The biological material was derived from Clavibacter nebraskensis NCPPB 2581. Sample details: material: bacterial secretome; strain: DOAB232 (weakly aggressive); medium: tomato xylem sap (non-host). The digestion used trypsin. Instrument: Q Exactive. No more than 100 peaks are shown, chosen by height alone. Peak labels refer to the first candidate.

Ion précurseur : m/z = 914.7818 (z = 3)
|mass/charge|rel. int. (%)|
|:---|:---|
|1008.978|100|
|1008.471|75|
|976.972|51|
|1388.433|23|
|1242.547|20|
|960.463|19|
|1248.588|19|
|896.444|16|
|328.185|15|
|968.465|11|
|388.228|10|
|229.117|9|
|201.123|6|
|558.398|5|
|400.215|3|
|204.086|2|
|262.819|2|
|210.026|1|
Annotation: y4 at 388.228, y10 at 960.463, y12 at 1248.588, y19^2 at 1008.471, b2 at 229.117, b3 at 328.185, a2 at 201.123, y19^2+i at 1008.978
Proposed peptide: DLVVTAQPGSYYTVC[Carbamidomethyl]KPGM[Oxidation]VGDGVGR
Match confidence: 60%
Measured neutral mass: 2741.324 Da